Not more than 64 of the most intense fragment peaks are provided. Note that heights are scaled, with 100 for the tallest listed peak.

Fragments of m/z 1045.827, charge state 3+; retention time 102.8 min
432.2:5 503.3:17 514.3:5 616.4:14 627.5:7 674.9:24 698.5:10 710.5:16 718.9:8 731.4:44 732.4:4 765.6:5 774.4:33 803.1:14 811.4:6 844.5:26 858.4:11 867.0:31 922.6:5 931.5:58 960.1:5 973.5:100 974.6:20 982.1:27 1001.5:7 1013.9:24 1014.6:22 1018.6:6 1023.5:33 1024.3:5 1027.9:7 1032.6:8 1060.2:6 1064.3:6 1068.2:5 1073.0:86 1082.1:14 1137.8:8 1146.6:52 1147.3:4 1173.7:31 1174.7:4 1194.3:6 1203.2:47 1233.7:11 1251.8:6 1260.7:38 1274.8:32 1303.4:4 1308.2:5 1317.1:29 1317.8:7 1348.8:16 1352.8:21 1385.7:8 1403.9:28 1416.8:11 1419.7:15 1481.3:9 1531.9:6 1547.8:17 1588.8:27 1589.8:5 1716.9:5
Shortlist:
1) (+229.16)-HFLAC(+57.02)C(+57.02)SQDAQGQETTVEIDIAQER (confidence 99%)
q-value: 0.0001; From protein: DNA topoisomerase 3-alpha (TOP3A, Q13472); Position in protein: 440-464; Protein's organism: Homo sapiens; Precursor neutral mass: 3134.459 Da; Residues the ladder does not order: H1-F2, S7-Q8
Identified fragments:
  432.2 y3
  503.3 y4
  514.3 b2
  616.4 y5
  627.5 b3
  674.9 b9^2+
  698.5 b4
  710.5 b10^2+
  731.4 y6
  732.4 y6 13C
  774.4 b11^2+
  803.1 b12^2+
  844.5 y7
  867.0 b13^2+
  922.6 b14-18^2+
  931.5 b14^2+
  973.5 y8
  974.6 y8 13C
  982.1 b15^2+
  1018.6 b6
  1023.5 b16-18^2+
  1032.6 b16^2+
  1082.1 b17^2+
  1137.8 b18-18^2+
  1146.6 b18^2+
  1173.7 y10
  1174.7 y10 13C
  1194.3 b19-18^2+
  1203.2 b19^2+
  1233.7 b8
  1251.8 b20-18^2+
  1260.7 b20^2+
  1274.8 y11
  1308.2 b21-18^2+
  1317.1 b21^2+
  1348.8 b9
  1352.8 b22^2+
  1403.9 y12
  1416.8 b23^2+
  1419.7 b10
  1481.3 b24^2+
  1531.9 y13
  1547.8 b11
  1588.8 y14
  1589.8 y14 13C
  1716.9 y15

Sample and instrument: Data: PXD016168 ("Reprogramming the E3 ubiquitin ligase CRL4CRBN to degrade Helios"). The biological source of the sample is Homo sapiens. Conditions of this sample: run type: fraction series; strain: Jurkat; material: cells; health: T-cell acute lymphoblastic leukemia cell line; time: 4 hours; tmt channels: vehicle (DMSO) x3, ALV1 1 µM, ALV2 1 µM; fraction: 17. Digestion enzyme: trypsin. Setup: Orbitrap Fusion Lumos, CID. Expect fragment mass errors of up to 0.5 m/z.